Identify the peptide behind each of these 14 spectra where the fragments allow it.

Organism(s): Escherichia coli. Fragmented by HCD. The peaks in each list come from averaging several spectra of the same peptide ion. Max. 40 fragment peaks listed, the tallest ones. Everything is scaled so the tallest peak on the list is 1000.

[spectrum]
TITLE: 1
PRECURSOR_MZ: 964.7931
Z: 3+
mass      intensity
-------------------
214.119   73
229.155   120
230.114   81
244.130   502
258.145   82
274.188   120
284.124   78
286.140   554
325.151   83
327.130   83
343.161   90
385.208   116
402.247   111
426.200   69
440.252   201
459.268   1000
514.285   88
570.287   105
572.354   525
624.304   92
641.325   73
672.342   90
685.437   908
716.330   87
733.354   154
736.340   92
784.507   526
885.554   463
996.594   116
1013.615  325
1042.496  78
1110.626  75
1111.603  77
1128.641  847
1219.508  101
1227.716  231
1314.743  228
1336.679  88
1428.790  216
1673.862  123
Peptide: GEVVNAAC[Glutathione]AVNMNSVDQTVLLGQVR (near certain)
Modifications: glutathionylation on C8
Fragment matches: {"int. VN": 214.119, "int. QT": 230.114, "a3": 258.145, "y2": 274.188, "b3": 286.140, "int. VDQ": 343.161, "b4": 385.208, "y3": 402.247, "y4": 459.268, "b6": 570.287, "y5": 572.354, "b7-NH3": 624.304, "b7": 641.325, "y6": 685.437, "y7": 784.507, "y8": 885.554, "y9-NH3": 996.594, "y9": 1013.615, "y10-H2O": 1110.626, "y10-NH3": 1111.603, "y10": 1128.641, "b10": 1219.508, "y11": 1227.716, "y12": 1314.743, "y13": 1428.790, "y15": 1673.862}

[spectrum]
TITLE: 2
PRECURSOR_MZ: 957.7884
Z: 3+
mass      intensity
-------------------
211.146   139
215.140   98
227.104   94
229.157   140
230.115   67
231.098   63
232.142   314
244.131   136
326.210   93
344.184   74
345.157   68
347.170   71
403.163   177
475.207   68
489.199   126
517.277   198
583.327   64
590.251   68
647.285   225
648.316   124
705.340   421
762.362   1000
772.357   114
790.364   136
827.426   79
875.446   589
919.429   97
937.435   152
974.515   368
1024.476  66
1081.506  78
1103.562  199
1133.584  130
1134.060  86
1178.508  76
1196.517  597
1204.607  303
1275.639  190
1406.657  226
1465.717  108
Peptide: TPEFDSLFSGDPIW[Trp->Kynurenin]ATEVIGGMGLDGR (near certain)
Modifications: oxidation to kynurenine on W14; Species: Escherichia coli
Fragment matches: {"int. PI": 211.146, "int. PE": 227.104, "int. TE": 231.098, "y2": 232.142, "y3": 347.170, "int. PEFD": 489.199, "y5": 517.277, "b5": 590.251, "y6": 648.316, "y7": 705.340, "y8": 762.362, "b7-H2O": 772.357, "b7": 790.364, "y9": 875.446, "b8-H2O": 919.429, "b8": 937.435, "y10": 974.515, "b9": 1024.476, "y11": 1103.562, "b11-H2O": 1178.508, "b11": 1196.517, "y12": 1204.607, "y13": 1275.639, "b13": 1406.657, "y14": 1465.717}

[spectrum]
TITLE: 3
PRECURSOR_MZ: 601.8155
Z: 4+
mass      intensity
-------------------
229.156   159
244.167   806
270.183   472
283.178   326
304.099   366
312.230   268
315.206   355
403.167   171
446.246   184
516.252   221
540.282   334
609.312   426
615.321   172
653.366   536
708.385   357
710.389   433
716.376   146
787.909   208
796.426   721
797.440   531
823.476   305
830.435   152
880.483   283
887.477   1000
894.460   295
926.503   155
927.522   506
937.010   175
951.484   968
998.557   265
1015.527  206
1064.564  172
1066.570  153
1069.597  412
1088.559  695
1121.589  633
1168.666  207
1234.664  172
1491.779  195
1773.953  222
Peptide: VIGM[Oxidation]DVPGKADALGLGWVYMAPK (very likely); else VIGMDVP[Oxidation]GKADALGLGWVYMAPK (long shot)
Same sequence; the site is what is uncertain.
Modifications: oxidation on M4; Species: Escherichia coli
Fragment matches under the best match: {"y2": 244.167, "b3": 270.183, "int. PGK": 283.178, "y3": 315.206, "y4": 446.246, "int. PGKADA": 540.282, "y5": 609.312, "y12++": 653.366, "y6": 708.385, "y16-NH3++": 830.435, "y17++": 887.477, "y7": 894.460, "y18++": 937.010, "y8": 951.484, "y9": 1064.564, "y10": 1121.589, "y11": 1234.664, "y14": 1491.779, "y17": 1773.953}

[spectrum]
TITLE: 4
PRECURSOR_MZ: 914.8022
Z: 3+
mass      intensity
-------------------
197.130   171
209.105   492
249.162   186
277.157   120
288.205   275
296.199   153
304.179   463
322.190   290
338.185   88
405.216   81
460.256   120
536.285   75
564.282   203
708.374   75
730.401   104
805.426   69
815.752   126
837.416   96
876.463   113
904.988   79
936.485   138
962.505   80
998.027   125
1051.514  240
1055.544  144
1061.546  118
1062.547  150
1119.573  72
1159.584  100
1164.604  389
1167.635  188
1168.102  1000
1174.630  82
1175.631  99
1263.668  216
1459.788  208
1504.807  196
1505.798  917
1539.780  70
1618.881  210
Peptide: MPHYAPLAQVSGSIDLNGTILPEYR (toss-up)
Fragment matches: {"y2": 338.185, "y4": 564.282, "y9": 1062.547, "y10": 1175.631}

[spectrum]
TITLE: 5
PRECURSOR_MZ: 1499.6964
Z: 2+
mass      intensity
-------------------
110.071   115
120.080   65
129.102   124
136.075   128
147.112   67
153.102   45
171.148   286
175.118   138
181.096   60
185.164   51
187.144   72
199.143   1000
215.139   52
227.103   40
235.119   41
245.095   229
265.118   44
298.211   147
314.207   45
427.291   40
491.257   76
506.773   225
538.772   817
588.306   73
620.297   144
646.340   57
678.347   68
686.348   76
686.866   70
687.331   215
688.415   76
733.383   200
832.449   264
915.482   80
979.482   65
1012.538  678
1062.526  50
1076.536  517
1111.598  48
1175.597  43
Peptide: M[Oxidation]SYSGERDNFAPHMALVPM[Oxidation]VIEQTSR (toss-up); else MSYSGERDNFAPHM[Oxidation]ALVPM[Oxidation]VIEQTSR (toss-up)
Same sequence; the site is what is uncertain.
Species: Escherichia coli
Fragment matches under the best match: {"Imm-H": 110.071, "Imm-F": 120.080, "Imm-Y": 136.075, "y1": 175.118, "y4": 491.257, "y5": 620.297, "y6": 733.383, "y7": 832.449, "y8-CH4SO": 915.482, "y8": 979.482, "y9-CH4SO": 1012.538, "y9": 1076.536, "y10-CH4SO": 1111.598, "y10": 1175.597}

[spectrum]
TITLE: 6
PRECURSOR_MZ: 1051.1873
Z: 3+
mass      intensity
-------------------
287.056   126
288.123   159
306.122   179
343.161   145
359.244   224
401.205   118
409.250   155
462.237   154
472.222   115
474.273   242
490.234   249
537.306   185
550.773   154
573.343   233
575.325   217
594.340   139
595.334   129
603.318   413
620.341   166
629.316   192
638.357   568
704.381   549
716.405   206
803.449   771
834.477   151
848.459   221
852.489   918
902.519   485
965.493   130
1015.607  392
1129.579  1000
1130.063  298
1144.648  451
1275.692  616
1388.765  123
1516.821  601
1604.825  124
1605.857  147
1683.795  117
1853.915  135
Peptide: GGDIFIIQSTCAP[Oxidation]TNDNLMELVVMVDALR (very likely); else GGDIFIIQSTCAPTNDNLM[Oxidation]ELVVMVDALR (long shot)
Same sequence; the site is what is uncertain.
Modifications: oxidation on P13; Species: Escherichia coli
Fragment matches under the best match: {"b4": 343.161, "y3": 359.244, "a5": 462.237, "b5-H2O": 472.222, "y4": 474.273, "b5": 490.234, "y5": 573.343, "a6": 575.325, "b6": 603.318, "y11++": 638.357, "y6": 704.381, "b7": 716.405, "y7": 803.449, "y8": 902.519, "y9": 1015.607, "y10": 1144.648, "y11": 1275.692, "y12": 1388.765}

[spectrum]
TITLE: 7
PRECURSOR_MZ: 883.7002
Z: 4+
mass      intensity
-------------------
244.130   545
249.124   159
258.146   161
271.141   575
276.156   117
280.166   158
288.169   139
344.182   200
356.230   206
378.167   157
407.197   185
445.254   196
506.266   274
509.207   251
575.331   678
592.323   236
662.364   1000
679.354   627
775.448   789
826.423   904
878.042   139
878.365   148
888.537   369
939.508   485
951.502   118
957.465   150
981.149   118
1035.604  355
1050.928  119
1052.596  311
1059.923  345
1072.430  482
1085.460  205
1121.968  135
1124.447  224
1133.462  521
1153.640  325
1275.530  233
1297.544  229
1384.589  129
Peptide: ALGVDARVGNLFS[Palmitoyl]ADLFYSPDGEMFDVMEK (toss-up)
Fragment matches: {"y2-H2O": 258.146, "y2": 276.156, "y3": 407.197, "y4": 506.266, "y9": 1085.460, "y11": 1297.544, "y12": 1384.589}

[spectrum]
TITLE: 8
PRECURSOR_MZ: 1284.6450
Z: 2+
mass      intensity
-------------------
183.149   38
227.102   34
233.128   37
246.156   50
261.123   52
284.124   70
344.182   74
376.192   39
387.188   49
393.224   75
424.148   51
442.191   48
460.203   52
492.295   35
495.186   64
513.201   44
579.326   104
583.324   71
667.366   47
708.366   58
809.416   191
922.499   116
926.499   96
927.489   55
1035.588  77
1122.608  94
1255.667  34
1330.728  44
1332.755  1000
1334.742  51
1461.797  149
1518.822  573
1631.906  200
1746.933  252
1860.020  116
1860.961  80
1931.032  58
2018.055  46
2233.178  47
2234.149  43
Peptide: W[Trioxidation]TSQSALDLGEPLSLITESVFAR (near certain)
Modifications: trioxidation on W1; Species: Escherichia coli
Fragment matches: {"int. EP": 227.102, "y2": 246.156, "int. GEP": 284.124, "int. ITE": 344.182, "y3-NH3": 376.192, "int. SALD": 387.188, "y3": 393.224, "y4": 492.295, "y5": 579.326, "y6": 708.366, "y7": 809.416, "y8": 922.499, "y9": 1035.588, "y10": 1122.608, "y12": 1332.755, "y13": 1461.797, "y14": 1518.822, "y15": 1631.906, "y16": 1746.933, "y17": 1860.020, "y18": 1931.032, "y19": 2018.055, "y21": 2233.178, "y21 isotope": 2234.149}

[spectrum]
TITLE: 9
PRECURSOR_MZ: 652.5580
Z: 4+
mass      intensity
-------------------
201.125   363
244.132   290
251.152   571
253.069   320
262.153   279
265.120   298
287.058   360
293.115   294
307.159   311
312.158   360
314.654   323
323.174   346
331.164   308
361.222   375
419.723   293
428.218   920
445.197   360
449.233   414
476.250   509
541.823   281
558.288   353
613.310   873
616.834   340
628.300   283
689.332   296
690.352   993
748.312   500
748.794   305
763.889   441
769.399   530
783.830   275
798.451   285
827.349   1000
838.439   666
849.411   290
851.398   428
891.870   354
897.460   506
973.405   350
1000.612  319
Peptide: TRISELDVYESACNEGAGVHDVSR (very likely)
Modifications: none
Fragment matches: {"y2": 262.153, "y5++": 307.159, "y3": 361.222, "int. SELD": 445.197, "y9++": 449.233, "y4": 476.250, "y5": 613.310, "y7": 769.399, "y9": 897.460}

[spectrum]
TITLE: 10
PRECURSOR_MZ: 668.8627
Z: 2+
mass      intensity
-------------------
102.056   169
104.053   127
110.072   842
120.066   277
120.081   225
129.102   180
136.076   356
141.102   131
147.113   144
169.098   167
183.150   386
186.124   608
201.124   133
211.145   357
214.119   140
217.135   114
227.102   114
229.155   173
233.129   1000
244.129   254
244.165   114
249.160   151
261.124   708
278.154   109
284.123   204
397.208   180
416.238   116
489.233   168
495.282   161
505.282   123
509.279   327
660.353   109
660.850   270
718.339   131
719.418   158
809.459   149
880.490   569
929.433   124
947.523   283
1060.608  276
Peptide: P[Oxidation]YIDITLNLMK (very likely); else PYIDITLNLM[Oxidation]K (long shot)
Same sequence; the site is what is uncertain.
Modifications: oxidation on P1; Species: Escherichia coli
Fragment matches under the best match: {"Imm-M": 104.053, "y1-H2O": 129.102, "Imm-Y": 136.076, "y1": 147.113, "y2-NH3": 261.124, "y2": 278.154, "y4": 505.282, "precursor-NH3++": 660.353, "y6": 719.418, "y8": 947.523, "y9": 1060.608}

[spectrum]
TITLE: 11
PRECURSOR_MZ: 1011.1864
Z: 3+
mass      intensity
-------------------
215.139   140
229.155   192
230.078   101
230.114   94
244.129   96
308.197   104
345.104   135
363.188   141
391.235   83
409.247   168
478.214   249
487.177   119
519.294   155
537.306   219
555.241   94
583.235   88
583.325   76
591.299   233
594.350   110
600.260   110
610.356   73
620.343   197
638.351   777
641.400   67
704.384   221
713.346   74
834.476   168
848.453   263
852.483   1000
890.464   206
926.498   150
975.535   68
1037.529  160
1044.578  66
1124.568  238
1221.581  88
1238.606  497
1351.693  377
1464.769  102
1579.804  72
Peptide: [Biotin]-ITGIQITKAANDDLLNSFWLLDSEK (near certain)
Modifications: biotinylation on the N-terminus; Species: Escherichia coli
Fragment matches: {"int. IT": 215.139, "int. ND": 230.078, "int. NDD": 345.104, "y3": 363.188, "y4": 478.214, "y5": 591.299, "y6": 704.384, "y7": 890.464, "y8": 1037.529, "y9": 1124.568, "y10-NH3": 1221.581, "y10": 1238.606, "y11": 1351.693, "y12": 1464.769, "y13": 1579.804}

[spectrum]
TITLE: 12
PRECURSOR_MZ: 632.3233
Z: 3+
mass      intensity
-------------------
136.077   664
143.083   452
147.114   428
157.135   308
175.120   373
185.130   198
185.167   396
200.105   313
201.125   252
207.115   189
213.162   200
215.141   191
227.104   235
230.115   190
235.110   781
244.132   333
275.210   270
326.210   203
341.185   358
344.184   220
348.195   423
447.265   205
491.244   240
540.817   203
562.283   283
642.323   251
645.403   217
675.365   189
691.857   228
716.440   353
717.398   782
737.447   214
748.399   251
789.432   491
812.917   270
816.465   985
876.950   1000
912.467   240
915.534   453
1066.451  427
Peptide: AAGAELVGMEDLAEQIKK, carrying a sodium ion in place of a proton (+21.982 Da) at an undetermined site (near certain)
Fragment matches: {"b2": 143.083, "y1": 147.114, "b3": 200.105, "y2": 275.210, "y11++": 642.323, "y5": 645.403, "y12++": 691.857, "y6": 716.440, "y13++": 748.399, "y14++": 812.917, "y16++": 876.950, "y17++": 912.467, "b11": 1066.451}

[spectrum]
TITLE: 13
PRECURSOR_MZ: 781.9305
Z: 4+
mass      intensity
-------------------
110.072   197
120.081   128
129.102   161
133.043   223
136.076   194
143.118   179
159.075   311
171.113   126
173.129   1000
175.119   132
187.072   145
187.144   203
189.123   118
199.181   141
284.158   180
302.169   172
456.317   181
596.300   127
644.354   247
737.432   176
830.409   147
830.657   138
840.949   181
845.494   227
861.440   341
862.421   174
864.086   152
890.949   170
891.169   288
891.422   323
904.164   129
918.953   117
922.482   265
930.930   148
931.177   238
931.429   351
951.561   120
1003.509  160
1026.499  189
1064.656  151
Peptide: TVTLPLGAHAILNNTEEGTQLTISGHPVLK (toss-up)
Fragment matches: {"Imm-H": 110.072, "y1-H2O": 129.102, "a2": 173.129, "b3-H2O": 284.158, "b3": 302.169, "y4": 456.317, "y7": 737.432, "y26+++": 904.164, "y9": 951.561, "y10": 1064.656}

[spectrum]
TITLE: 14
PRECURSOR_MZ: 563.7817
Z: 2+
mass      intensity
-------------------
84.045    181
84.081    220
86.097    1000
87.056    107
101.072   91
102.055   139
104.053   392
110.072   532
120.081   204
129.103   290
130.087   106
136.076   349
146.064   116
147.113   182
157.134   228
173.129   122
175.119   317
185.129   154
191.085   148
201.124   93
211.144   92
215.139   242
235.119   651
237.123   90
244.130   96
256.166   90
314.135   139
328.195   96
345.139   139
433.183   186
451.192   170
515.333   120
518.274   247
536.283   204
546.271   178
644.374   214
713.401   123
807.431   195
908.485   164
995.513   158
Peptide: MSTYENILR (near certain)
Modifications: none
Fragment matches: {"Imm-E-H2O": 84.045, "Imm-L/I": 86.097, "Imm-N": 87.056, "Imm-E": 102.055, "Imm-M": 104.053, "Imm-Y": 136.076, "y1": 175.119, "a2": 191.085, "y4": 515.333, "y5": 644.374, "y6": 807.431, "y7": 908.485, "y8": 995.513}